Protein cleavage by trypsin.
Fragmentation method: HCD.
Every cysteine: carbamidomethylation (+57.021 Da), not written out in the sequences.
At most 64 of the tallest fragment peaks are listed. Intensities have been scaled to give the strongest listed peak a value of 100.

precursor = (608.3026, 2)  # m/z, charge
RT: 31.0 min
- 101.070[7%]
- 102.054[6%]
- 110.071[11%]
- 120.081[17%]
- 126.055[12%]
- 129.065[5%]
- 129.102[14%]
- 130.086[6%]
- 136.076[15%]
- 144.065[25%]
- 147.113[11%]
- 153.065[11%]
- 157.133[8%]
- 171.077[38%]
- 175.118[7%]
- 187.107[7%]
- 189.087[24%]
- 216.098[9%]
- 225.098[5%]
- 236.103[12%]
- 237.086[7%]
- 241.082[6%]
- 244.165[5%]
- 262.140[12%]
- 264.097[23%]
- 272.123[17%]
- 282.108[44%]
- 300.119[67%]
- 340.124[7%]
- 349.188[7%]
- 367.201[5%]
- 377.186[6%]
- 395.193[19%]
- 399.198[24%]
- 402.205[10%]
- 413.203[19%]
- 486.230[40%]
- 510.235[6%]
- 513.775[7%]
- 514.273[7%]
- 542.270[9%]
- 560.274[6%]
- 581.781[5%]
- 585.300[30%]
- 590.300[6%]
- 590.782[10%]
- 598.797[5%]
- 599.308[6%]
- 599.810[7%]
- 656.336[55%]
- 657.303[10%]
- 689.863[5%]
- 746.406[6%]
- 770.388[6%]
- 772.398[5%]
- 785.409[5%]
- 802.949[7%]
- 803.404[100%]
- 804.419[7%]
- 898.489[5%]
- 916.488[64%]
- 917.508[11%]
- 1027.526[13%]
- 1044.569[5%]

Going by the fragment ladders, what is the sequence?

The precursor, m/z 608.3026 with charge state 2+, has neutral mass 1214.591 Da.

Reading the y ions from the C-terminus, with water plus a proton (19.018) as the start:
y1 147.113: +128.095 = K
y2 262.140: +115.027 = D
y3 399.198: +137.058 = H
y4 486.230: +87.032 = S
y5 585.300: +99.070 = V
y6 656.336: +71.036 = A
y7 803.404: +147.068 = F
y8 916.488: +113.084 = L/I
Spacing between the final y ion and MH+: 299.11 = an unread stretch

b ladder as read from the N-terminus, with a proton (1.007) as the base:
b ion 300.119: +299.112 = an unread stretch
b ion 413.203: +113.084 = L/I
b ion 560.274: +147.071 = F

Partial sequence: <299.112>LFAVSHDK. L stands for leucine or isoleucine, which have the same mass.

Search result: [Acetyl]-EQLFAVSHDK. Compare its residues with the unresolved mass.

299.112 = [Acetyl]-EQ (calculated 299.112)
The whole peptide comes to 1214.593 Da, against 1214.591 measured.

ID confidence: firm, 99%
Peak identities:
mz,ion
101.070,imm Q
102.054,imm E
110.071,imm H
120.081,imm F
129.102,y1-H2O
130.086,y1-NH3
144.065,a1
147.113,y1
187.107,internal VS
225.098,internal SH
262.140,y2
272.123,a2
282.108,b2-H2O
300.119,b2
340.124,internal SHD
395.193,b3-H2O
399.198,y3
402.205,y7++
413.203,b3
486.230,y4
513.775,y9-H2O++
514.273,y9-H2O++ M+1
560.274,b4
585.300,y5
656.336,y6
803.404,y7
916.488,y8
1027.526,y9-NH3